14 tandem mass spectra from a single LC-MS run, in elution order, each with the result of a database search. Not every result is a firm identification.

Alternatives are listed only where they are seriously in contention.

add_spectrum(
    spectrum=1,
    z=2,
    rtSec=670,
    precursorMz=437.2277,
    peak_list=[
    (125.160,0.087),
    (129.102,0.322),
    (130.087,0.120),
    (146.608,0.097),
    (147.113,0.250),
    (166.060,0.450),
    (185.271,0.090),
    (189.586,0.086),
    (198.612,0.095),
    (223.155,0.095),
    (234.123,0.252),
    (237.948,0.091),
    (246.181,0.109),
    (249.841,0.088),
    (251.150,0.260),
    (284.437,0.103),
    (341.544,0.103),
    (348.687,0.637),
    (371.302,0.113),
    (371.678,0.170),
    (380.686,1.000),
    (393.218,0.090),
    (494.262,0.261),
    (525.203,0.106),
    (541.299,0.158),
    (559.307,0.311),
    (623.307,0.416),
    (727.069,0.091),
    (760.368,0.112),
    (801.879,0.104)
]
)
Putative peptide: IHETM[Oxidation]VK - 0.99
Theoretical neutral mass: 872.4426 Da
Error: -2.0 ppm
Stretches of unproven order: none
Peak labels: 129.10 y1-H2O | 130.09 y1-NH3 | 147.11 y1 | 223.16 a2 | 246.18 y2 | 251.15 b2 | 348.69 y6-CH4SO++ | 371.68 y6-H2O++ | 380.69 y6++ | 393.22 y3 | 494.26 y4 | 559.31 y5-CH4SO | 623.31 y5 | 760.37 y6

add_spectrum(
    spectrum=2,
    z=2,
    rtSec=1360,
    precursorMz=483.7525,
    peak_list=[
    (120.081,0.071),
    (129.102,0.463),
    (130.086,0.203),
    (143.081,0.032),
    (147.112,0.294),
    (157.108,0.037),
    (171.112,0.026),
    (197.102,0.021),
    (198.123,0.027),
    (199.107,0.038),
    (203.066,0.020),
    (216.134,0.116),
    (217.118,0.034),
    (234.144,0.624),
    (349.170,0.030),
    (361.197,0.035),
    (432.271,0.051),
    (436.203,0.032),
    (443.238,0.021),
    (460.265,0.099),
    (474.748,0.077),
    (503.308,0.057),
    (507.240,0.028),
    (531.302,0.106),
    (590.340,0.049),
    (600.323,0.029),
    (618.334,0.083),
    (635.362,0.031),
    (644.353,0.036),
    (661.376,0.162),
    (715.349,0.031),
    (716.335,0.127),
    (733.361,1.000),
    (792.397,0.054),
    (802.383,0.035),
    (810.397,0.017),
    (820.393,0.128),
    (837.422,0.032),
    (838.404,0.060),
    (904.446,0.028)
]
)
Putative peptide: RGFVASDSK - 0.99
Theoretical neutral mass: 965.4930 Da
Error: -2.7 ppm
Stretches of unproven order: G2-F3
Peak labels: 120.08 imm F | 129.10 y1-H2O | 130.09 y1-NH3 | 147.11 y1 | 171.11 int(VA) | 197.10 b2-NH3 | 203.07 int(SD) | 216.13 y2-H2O | 217.12 y2-NH3 | 234.14 y2 | 349.17 y3 | 361.20 b3 | 432.27 a4 | 436.20 y4 | 443.24 b4-NH3 | 460.27 b4 | 474.75 p-H2O++ | 503.31 a5 | 507.24 y5 | 531.30 b5 | 590.34 a6 | 600.32 b6-H2O | 618.33 b6 | 715.35 b7-H2O | 716.34 b7-NH3 | 733.36 b7 | 792.40 a8 | 802.38 b8-H2O | 810.40 y8 | 820.39 b8

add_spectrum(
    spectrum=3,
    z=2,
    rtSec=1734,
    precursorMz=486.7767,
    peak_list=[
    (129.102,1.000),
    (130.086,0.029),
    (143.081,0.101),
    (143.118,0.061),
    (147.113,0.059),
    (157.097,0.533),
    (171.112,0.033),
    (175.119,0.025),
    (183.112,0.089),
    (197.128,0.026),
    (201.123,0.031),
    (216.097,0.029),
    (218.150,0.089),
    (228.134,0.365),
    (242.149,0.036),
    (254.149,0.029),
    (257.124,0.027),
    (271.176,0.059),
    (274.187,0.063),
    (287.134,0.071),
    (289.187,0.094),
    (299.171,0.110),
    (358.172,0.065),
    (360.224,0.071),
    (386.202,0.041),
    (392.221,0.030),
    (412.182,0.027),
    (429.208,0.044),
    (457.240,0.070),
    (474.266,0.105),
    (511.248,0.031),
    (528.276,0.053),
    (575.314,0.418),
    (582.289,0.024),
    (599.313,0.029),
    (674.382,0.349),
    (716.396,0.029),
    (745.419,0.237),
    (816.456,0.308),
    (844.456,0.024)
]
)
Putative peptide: KQLVDDVR - 0.90
Theoretical neutral mass: 971.5400 Da
Error: -1.2 ppm
From protein: 6-phosphogluconate dehydrogenase, decarboxylating (Mp_6g16320, A0AAF6BSN3)
Stretches of unproven order: L3-D6
Peak labels: 175.12 y1 | 274.19 y2 | 716.40 y6 | 844.46 y7

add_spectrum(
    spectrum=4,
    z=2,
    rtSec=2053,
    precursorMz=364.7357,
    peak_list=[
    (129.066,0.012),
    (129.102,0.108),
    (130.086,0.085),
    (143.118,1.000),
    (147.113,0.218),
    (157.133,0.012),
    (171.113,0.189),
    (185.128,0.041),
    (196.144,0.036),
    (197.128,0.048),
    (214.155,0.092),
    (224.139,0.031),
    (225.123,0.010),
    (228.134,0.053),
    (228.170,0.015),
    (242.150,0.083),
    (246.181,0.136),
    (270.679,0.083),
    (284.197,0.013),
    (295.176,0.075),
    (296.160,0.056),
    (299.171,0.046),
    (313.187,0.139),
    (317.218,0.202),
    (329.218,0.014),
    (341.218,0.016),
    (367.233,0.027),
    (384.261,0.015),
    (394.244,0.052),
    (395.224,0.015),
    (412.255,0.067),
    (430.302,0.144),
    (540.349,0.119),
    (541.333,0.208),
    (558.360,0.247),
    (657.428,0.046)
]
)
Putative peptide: AVQIAVK - 0.99
Theoretical neutral mass: 727.4592 Da
Error: -3.3 ppm
From protein: Serine hydroxymethyltransferase (AXG93_3384s1220, A0A176WEH5)
Stretches of unproven order: none
Peak labels: 129.10 y1-H2O | 130.09 y1-NH3 | 143.12 a2 | 147.11 y1 | 157.13 int(IA-CO) | 171.11 b2 | 185.13 int(IA) | 214.16 int(QI-CO) | 228.13 int(VQ) | 228.17 y2-H2O | 242.15 int(QI) | 246.18 y2 | 284.20 int(IAV) | 299.17 b3 | 313.19 int(QIA) | 317.22 y3 | 329.22 y6++ | 341.22 int(VQI) | 384.26 a4 | 394.24 b4-H2O | 395.22 b4-NH3 | 412.26 b4 | 430.30 y4 | 541.33 y5-NH3 | 558.36 y5 | 657.43 y6

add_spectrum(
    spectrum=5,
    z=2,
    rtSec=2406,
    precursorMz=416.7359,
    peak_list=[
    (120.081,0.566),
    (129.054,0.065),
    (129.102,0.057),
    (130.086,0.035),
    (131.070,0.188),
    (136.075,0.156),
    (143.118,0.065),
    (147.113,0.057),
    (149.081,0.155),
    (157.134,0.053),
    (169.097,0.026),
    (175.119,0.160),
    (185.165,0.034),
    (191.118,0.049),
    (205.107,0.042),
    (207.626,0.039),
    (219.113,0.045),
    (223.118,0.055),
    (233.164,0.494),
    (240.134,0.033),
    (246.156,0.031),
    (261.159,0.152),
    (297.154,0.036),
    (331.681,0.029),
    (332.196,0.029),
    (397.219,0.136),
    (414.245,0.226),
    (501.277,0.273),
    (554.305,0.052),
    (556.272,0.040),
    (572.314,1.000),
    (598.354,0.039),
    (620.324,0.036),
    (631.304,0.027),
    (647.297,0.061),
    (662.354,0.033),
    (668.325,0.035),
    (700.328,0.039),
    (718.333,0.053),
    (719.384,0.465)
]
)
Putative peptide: IFASPAAR - 0.99
Theoretical neutral mass: 831.4603 Da
Error: -3.6 ppm
Stretches of unproven order: P5-A6
Peak labels: 120.08 imm F | 169.10 int(PA) | 175.12 y1 | 191.12 int(FA-CO) | 207.63 y4++ | 219.11 int(FA) | 233.16 a2 | 240.13 int(PAA) | 246.16 y2 | 261.16 b2 | 332.20 b3 | 397.22 y4-NH3 | 414.25 y4 | 501.28 y5 | 554.31 y6-H2O | 572.31 y6 | 719.38 y7

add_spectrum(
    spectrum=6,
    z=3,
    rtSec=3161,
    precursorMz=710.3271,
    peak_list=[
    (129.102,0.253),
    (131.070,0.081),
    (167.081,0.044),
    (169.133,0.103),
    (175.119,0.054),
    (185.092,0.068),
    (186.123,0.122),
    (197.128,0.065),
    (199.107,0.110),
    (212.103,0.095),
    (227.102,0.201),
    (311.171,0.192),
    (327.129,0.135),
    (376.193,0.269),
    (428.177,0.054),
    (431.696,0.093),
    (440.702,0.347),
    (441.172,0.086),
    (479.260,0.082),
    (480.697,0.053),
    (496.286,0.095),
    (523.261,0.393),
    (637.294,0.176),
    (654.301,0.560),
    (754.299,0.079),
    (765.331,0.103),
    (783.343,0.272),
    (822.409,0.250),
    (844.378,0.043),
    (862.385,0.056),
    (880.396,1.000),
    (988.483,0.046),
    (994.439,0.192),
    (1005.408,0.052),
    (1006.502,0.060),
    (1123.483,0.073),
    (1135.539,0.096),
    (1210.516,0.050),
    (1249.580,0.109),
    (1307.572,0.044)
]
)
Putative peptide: GKPVNPNDPSENPEMFGGSR - 0.99
Theoretical neutral mass: 2127.9644 Da
Error: -2.3 ppm
Stretches of unproven order: G1-K2, P3-N5, P6-D8, G17-S19
Peak labels: 167.08 int(PS-H2O) | 169.13 int(PV-CO) | 175.12 y1 | 185.09 int(PS) | 186.12 b2 | 197.13 int(PV) | 199.11 int(PE-CO) | 212.10 int(NP) | 227.10 int(PE) | 311.17 int(PVN) | 327.13 int(PND) | 376.19 y4 | 428.18 int(PSEN) | 431.70 y8-H2O++ | 440.70 y8++ | 441.17 int(NPND) | 479.26 b5-NH3 | 496.29 b5 | 523.26 y5 | 637.29 int(PVNPND) | 654.30 y6 | 765.33 y7-H2O | 783.34 y7 | 822.41 b8 | 862.39 y8-H2O | 880.40 y8 | 988.48 b10-H2O | 994.44 y9 | 1006.50 b10 | 1123.48 y10 | 1135.54 b11 | 1210.52 y11 | 1249.58 b12 | 1307.57 y12

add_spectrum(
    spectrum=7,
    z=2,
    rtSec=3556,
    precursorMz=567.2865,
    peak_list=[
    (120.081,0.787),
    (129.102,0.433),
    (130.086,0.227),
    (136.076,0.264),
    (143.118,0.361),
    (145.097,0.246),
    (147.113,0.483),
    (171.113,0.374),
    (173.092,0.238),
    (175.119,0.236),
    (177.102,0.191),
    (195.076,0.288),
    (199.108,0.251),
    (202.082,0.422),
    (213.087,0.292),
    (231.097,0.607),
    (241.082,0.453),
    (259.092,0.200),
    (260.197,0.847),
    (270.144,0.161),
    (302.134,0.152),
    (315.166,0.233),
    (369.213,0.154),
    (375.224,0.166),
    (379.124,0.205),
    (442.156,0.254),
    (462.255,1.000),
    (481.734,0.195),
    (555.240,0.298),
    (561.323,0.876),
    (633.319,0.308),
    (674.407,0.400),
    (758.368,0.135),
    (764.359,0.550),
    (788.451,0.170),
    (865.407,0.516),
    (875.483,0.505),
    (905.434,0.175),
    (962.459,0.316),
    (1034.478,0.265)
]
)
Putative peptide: EESNLVSDLK - 0.99
Theoretical neutral mass: 1132.5612 Da
Error: -2.4 ppm
From protein: CRAL-TRIO domain-containing protein (AXG93_725s1210, A0A176WGG7)
Stretches of unproven order: none
Peak labels: 129.10 y1-H2O | 130.09 y1-NH3 | 147.11 y1 | 202.08 int(SN) | 231.10 a2 | 241.08 b2-H2O | 259.09 b2 | 260.20 y2 | 302.13 int(VSD) | 315.17 int(SNL) | 375.22 y3 | 442.16 b4-H2O | 462.26 y4 | 555.24 b5-H2O | 561.32 y5 | 674.41 y6 | 788.45 y7 | 875.48 y8

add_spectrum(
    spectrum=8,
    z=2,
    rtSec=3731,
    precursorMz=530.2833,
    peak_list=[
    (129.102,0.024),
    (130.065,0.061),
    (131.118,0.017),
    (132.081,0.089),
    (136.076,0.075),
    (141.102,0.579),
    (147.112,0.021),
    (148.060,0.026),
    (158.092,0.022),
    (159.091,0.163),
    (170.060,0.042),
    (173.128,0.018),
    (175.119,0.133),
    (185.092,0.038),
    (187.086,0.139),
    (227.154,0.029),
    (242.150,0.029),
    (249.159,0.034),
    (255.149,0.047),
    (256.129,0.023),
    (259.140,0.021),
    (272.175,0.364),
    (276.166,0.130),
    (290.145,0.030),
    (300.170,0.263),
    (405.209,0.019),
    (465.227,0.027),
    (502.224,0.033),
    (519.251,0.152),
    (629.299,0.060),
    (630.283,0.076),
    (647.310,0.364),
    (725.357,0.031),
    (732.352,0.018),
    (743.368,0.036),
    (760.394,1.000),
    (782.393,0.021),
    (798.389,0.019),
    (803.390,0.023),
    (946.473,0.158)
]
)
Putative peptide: LWLQNETR - 0.99
Theoretical neutral mass: 1058.5509 Da
Error: +1.1 ppm
Stretches of unproven order: none
Peak labels: 158.09 y1-NH3 | 159.09 imm W | 175.12 y1 | 242.15 int(LQ) | 259.14 y2-NH3 | 272.18 a2 | 276.17 y2 | 300.17 b2 | 405.21 y3 | 465.23 y7-NH3++ | 502.22 y4-NH3 | 519.25 y4 | 629.30 y5-H2O | 630.28 y5-NH3 | 647.31 y5 | 743.37 y6-NH3 | 760.39 y6 | 946.47 y7

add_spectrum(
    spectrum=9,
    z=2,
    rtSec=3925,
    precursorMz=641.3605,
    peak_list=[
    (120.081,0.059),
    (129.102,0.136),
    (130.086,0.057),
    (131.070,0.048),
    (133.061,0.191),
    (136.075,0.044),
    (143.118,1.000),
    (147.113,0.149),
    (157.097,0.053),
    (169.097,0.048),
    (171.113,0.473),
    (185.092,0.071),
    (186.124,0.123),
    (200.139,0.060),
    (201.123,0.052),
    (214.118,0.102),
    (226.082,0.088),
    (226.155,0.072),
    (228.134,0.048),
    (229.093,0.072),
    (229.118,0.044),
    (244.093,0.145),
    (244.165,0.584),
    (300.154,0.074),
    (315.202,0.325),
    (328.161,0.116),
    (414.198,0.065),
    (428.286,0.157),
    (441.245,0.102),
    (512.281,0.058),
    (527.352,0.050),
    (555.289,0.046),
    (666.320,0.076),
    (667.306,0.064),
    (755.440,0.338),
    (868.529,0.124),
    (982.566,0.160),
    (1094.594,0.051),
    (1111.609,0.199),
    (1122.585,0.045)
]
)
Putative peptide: AVENINNVLAPK - 0.99
Theoretical neutral mass: 1280.7089 Da
Error: -1.9 ppm
From protein: phosphopyruvate hydratase (AXG93_2839s1230, A0A176VEL9)
Stretches of unproven order: A1-V2
Peak labels: 129.10 y1-H2O | 130.09 y1-NH3 | 143.12 a2 | 147.11 y1 | 169.10 int(AP) | 171.11 b2 | 186.12 int(NV-CO) | 200.14 int(NI-CO) | 201.12 int(VE-CO) | 214.12 int(NV) | 226.08 int(EN-H2O) | 226.16 y2-H2O | 228.13 int(NI) | 229.09 int(NN) | 229.12 int(VE) | 244.09 int(EN) | 244.17 y2 | 300.15 b3 | 315.20 y3 | 328.16 int(NNV) | 414.20 b4 | 428.29 y4 | 441.25 int(INNV) | 527.35 y5 | 755.44 y7 | 868.53 y8 | 982.57 y9 | 1111.61 y10

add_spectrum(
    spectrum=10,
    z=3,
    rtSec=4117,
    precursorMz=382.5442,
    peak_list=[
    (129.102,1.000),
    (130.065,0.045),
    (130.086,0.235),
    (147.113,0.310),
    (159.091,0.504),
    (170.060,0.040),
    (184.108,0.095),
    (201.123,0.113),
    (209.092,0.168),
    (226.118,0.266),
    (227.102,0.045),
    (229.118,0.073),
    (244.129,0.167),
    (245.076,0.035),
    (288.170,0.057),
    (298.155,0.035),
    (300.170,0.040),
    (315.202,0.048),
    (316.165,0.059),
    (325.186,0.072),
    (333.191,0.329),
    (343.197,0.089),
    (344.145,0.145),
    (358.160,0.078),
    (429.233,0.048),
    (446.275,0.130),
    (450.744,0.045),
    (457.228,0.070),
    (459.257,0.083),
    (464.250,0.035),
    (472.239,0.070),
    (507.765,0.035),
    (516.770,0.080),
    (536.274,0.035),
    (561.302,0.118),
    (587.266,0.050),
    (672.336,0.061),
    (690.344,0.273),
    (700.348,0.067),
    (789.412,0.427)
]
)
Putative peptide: LDKVEDLWK - 0.99
Theoretical neutral mass: 1144.6128 Da
Error: -1.8 ppm
From protein: Nop domain-containing protein (AXG93_3105s1200, A0A176WKQ4)
Stretches of unproven order: none
Peak labels: 129.10 y1-H2O | 130.09 y1-NH3 | 147.11 y1 | 159.09 imm W | 201.12 a2 | 229.12 b2 | 244.13 int(DK) | 245.08 int(ED) | 300.17 int(LW) | 316.17 y2-NH3 | 333.19 y2 | 343.20 int(DKV) | 344.15 int(VED) | 358.16 int(EDL) | 446.28 y3 | 450.74 y7-NH3++ | 457.23 int(VEDL) | 459.26 y7++ | 472.24 int(DKVE) | 507.77 y8-H2O++ | 516.77 y8++ | 561.30 y4 | 672.34 y5-H2O | 690.34 y5 | 700.35 b6 | 789.41 y6

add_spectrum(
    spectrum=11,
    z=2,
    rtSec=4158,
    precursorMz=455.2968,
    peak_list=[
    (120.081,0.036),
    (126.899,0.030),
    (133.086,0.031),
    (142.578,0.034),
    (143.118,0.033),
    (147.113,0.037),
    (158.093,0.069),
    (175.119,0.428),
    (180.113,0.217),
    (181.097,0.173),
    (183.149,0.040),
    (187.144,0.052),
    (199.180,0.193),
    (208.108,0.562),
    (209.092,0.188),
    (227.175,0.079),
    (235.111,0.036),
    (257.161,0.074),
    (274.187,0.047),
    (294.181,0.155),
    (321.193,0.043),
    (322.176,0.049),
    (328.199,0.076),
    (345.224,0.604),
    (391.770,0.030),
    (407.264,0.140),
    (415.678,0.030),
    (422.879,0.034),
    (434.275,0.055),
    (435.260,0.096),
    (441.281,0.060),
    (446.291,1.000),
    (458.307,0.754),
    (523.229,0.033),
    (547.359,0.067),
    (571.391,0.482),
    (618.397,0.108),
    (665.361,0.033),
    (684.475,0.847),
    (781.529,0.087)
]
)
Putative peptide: QPLLIAVR - 0.99
Theoretical neutral mass: 908.5807 Da
Error: -1.9 ppm
From protein: Caprin-1 dimerization domain-containing protein (AXG93_3472s1110, A0A176WQA0)
Stretches of unproven order: none
Peak labels: 158.09 y1-NH3 | 175.12 y1 | 199.18 int(LL-CO) | 208.11 b2-H2O | 209.09 b2-NH3 | 227.18 int(LL) | 257.16 y2-NH3 | 274.19 y2 | 321.19 b3-H2O | 322.18 b3-NH3 | 328.20 y3-NH3 | 345.22 y3 | 434.28 b4-H2O | 435.26 b4-NH3 | 441.28 y4-NH3 | 446.29 p-H2O++ | 458.31 y4 | 547.36 b5-H2O | 571.39 y5 | 618.40 b6-H2O | 684.48 y6 | 781.53 y7

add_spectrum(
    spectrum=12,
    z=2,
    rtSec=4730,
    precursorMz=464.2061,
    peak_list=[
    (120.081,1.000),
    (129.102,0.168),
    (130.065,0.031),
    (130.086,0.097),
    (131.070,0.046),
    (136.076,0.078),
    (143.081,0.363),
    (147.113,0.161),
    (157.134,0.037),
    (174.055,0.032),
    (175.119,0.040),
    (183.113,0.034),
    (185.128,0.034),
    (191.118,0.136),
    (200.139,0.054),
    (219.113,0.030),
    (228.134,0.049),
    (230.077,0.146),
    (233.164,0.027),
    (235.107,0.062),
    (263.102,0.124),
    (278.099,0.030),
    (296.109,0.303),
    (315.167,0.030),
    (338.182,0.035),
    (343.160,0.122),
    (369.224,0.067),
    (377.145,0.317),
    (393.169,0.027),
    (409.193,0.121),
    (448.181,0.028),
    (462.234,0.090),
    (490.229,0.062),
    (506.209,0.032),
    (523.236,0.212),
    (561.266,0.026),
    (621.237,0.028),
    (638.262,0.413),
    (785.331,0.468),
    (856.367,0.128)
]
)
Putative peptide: AAFDNLC[Methylthio]K - 0.99
Theoretical neutral mass: 926.3990 Da
Error: -1.5 ppm
Stretches of unproven order: none
Peak labels: 120.08 imm F | 129.10 y1-H2O | 130.09 y1-NH3 | 143.08 b2 | 147.11 y1 | 191.12 int(AF-CO) | 200.14 int(NL-CO) | 219.11 int(AF) | 228.13 int(NL) | 230.08 int(DN) | 235.11 int(FD-CO) | 263.10 int(FD) | 278.10 y2-H2O | 296.11 y2 | 343.16 int(DNL) | 377.15 int(FDN) | 393.17 y6++ | 409.19 y3 | 448.18 int(AFDN) | 490.23 int(FDNL) | 506.21 y4-NH3 | 523.24 y4 | 621.24 y5-NH3 | 638.26 y5 | 785.33 y6 | 856.37 y7

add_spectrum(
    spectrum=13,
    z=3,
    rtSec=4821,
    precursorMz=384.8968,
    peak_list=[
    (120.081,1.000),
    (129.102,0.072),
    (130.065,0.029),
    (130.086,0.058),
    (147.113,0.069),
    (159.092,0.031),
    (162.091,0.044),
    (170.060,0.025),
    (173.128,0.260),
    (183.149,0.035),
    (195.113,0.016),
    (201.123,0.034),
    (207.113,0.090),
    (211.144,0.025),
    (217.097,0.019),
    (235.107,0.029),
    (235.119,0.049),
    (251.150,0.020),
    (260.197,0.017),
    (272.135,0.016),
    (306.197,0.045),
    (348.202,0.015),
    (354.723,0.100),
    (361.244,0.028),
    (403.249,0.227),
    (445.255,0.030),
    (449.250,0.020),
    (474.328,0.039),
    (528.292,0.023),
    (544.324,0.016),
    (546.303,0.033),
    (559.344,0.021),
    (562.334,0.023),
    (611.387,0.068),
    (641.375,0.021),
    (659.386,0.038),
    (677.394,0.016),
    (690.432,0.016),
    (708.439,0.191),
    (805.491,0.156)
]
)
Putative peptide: FSLPPHLTLK - 0.99
Theoretical neutral mass: 1151.6703 Da
Error: -1.5 ppm
Stretches of unproven order: F1-S2
Peak labels: 120.08 imm F | 129.10 y1-H2O | 130.09 y1-NH3 | 147.11 y1 | 173.13 int(SL-CO) | 183.15 int(LP-CO) | 195.11 int(PP) | 201.12 int(SL) | 207.11 a2 | 211.14 int(LP) | 217.10 b2-H2O | 235.11 b2 | 235.12 int(PH) | 251.15 int(HL) | 260.20 y2 | 306.20 y5++ | 348.20 int(PHL) | 354.72 y6++ | 361.24 y3 | 403.25 y7++ | 445.26 int(LPPH) | 449.25 int(PHLT) | 474.33 y4 | 546.30 int(PPHLT) | 562.33 int(PHLTL) | 611.39 y5 | 659.39 int(PPHLTL) | 690.43 y6-H2O | 708.44 y6 | 805.49 y7

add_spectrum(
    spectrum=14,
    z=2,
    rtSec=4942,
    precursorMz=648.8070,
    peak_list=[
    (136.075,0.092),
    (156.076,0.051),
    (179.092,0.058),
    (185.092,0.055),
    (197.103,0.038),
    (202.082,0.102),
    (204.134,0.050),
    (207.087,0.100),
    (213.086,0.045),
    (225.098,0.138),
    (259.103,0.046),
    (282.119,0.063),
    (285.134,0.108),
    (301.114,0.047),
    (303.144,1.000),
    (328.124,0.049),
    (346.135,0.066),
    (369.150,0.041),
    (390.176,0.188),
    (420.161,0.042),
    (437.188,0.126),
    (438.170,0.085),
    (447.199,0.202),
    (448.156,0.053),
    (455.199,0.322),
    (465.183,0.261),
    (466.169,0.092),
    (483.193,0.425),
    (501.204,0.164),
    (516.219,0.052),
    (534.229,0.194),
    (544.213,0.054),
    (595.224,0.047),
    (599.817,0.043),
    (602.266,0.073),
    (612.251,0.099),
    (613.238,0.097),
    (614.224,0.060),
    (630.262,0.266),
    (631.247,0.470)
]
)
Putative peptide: DPYNDEVFLGK - 0.60
Peak labels: 136.08 imm Y | 185.09 a2 | 204.13 y2 | 213.09 b2

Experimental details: Sample origin: Marchantia polymorpha. Protein cleavage by trypsin. Spectra from Orbitrap Exploris 480, fragmentation method HCD.